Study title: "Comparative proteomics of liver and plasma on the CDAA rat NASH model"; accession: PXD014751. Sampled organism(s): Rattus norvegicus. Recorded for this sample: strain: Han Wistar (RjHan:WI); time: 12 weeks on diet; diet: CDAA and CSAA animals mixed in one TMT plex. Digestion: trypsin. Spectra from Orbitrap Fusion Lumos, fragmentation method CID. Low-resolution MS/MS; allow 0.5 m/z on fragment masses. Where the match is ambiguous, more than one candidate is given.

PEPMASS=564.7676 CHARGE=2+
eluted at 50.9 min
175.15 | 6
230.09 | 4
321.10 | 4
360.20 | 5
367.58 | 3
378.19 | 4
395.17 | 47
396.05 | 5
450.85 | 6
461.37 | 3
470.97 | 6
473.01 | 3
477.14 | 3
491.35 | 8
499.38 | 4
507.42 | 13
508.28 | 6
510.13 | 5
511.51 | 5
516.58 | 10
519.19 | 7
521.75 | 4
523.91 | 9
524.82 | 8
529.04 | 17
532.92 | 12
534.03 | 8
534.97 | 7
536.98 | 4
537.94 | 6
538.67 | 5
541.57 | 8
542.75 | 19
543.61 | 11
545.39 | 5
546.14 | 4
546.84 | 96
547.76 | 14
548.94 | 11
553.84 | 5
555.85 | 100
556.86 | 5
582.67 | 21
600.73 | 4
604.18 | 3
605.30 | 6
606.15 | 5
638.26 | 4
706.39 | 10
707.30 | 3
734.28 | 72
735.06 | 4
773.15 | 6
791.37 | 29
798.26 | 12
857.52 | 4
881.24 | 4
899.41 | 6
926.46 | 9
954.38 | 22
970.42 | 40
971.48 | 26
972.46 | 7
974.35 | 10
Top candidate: [TMT6plex]-TC[Carbamidomethyl]NEGYR
ID confidence: confident
Alternatives: -
Monoisotopic mass: 1127.5232 Da | Precursor error: -2.3 ppm | Explained intensity: 39% | Cleavages seen: 6 of 6 | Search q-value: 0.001 | Peptide ends: one end was not made by the enzyme | Order not fixed by the main ion series: none
Peak annotations:
175.15,y1
321.10,y2-NH3
378.19,y3-NH3
395.17,y3
396.05,y3 13C
491.35,b2
555.85,p-H2O++
605.30,b3
638.26,y5
734.28,b4
791.37,b5
798.26,y6
954.38,b6